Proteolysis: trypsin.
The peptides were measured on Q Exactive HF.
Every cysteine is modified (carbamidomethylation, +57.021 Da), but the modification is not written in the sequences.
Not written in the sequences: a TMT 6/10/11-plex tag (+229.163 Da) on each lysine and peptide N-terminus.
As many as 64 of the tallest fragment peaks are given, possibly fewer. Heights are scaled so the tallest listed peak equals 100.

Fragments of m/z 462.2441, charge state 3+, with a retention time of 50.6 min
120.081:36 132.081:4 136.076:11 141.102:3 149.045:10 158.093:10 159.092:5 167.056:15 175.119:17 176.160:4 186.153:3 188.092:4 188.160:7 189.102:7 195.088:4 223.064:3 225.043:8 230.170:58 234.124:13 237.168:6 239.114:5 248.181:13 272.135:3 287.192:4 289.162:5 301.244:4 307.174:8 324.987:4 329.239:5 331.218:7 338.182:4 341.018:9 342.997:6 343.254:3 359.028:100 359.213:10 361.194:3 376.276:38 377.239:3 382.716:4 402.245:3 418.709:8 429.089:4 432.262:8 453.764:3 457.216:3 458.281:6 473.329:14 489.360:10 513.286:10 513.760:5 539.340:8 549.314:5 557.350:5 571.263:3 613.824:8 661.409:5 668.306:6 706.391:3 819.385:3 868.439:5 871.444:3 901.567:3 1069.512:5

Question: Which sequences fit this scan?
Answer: GYRDDFLGGR
Reliability: firm

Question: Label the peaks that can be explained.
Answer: intact tag = 230.17; imm(F) = 120.08; y1 = 175.12; imm(Y) = 136.08; y1-NH3 = 158.09; b5 2+ = 418.71; y3 = 289.16; y5 = 549.31; b1 = 287.19; b4 2+ = 361.19; b5-NH3 = 819.39; y3-NH3 = 272.14; y4 = 402.25

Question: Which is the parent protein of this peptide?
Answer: Eukaryotic translation initiation factor 4H (Eif4h, Q9WUK2), residues 157 to 166; the same sequence is also encoded elsewhere (other genes: 1).

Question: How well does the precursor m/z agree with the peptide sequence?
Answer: Error in ppm: +0.5 (calculated m/z 462.2439).

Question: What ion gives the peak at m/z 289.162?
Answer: The ion at m/z 289.162 is y3, corresponding to the last 3 residues (GGR), charge 1+.

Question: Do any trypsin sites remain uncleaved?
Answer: 1: after R3.